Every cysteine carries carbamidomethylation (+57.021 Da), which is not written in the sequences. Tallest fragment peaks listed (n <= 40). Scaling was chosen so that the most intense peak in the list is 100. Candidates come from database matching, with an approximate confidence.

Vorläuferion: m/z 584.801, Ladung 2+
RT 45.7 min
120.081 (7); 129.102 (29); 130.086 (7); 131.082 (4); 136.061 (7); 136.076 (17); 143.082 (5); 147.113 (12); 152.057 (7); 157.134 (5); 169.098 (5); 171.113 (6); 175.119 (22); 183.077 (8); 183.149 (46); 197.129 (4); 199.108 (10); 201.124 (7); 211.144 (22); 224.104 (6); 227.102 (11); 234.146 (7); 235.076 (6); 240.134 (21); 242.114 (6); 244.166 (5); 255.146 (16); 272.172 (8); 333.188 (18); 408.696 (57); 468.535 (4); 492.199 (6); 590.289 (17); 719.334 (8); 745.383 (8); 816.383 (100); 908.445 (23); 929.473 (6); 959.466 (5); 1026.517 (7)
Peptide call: AAPLPEAADGTR (0.99)
Mods: none | Monoisotopic mass: 1167.5884 Da | Bond coverage: 7 of 11 | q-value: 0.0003 | Specificity: one end was not made by the enzyme | Stretches of unproven order: A7-D9, G10-T11
Annotation:
143.08  b2
169.10  int(AP)
175.12  y1
183.15  int(PL-CO)
199.11  int(PE-CO)
211.14  int(PL)
227.10  int(PE)
240.13  b3
333.19  y3
408.70  y8++
590.29  y6
719.33  y7
816.38  y8
929.47  y9
1026.52  y10

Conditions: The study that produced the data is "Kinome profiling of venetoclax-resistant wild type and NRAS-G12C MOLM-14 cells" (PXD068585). Species of origin: Homo sapiens. Experimental condition: strain: MOLM-14; material: cells; genotype: NRAS G12C; extract: multiplexed kinase inhibitor bead enrichment. Cleaved with trypsin. Peptides were fragmented with HCD and the spectra were recorded on Q Exactive HF.